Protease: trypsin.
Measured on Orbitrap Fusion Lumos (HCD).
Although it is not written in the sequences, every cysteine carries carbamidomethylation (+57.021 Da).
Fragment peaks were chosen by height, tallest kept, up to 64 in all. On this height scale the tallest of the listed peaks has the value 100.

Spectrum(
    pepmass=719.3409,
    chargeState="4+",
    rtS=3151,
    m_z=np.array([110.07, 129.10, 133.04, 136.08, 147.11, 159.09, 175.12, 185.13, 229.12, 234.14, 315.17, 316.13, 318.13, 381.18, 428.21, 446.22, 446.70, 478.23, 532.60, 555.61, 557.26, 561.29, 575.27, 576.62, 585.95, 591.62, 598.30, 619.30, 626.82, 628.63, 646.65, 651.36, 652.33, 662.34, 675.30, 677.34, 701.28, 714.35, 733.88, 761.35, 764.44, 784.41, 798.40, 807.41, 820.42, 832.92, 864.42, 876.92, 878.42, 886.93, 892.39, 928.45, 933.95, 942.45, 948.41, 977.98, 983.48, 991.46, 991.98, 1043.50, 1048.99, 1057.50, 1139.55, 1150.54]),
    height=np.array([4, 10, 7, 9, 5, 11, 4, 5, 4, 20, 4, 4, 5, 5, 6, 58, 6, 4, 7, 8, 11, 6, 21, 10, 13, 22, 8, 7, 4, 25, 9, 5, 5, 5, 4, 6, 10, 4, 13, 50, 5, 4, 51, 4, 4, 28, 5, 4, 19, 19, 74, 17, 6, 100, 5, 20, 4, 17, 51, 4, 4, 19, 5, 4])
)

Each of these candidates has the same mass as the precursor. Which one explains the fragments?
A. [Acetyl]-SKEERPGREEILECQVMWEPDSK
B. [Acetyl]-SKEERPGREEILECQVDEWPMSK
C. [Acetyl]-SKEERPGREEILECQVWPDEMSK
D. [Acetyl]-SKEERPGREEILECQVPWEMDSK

Choice A ([Acetyl]-SKEERPGREEILECQVMWEPDSK).

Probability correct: 0.98
Labelled peaks: 129.10 y1-H2O+; 133.04 immonium C(cam); 147.11 y1+; 159.09 immonium W; 234.14 y2+; 316.13 WE internal; 318.13 MW internal; 381.18 y6++; 428.21 y4-H2O+; 446.22 y4+; 446.70 y7++; 532.60 b13+++; 557.26 y5-H2O+; 575.27 y5+; 585.95 b14+++; 628.63 b15+++; 677.34 b11++; 733.88 b12++; 761.35 y6+; 798.40 b13++; 878.42 b14++; 892.39 y7+; 942.45 b15++; 983.48 b16-NH3++; 991.46 y8+; 991.98 b16++; 1048.99 b17-NH3++; 1057.50 b17++; 1150.54 b18++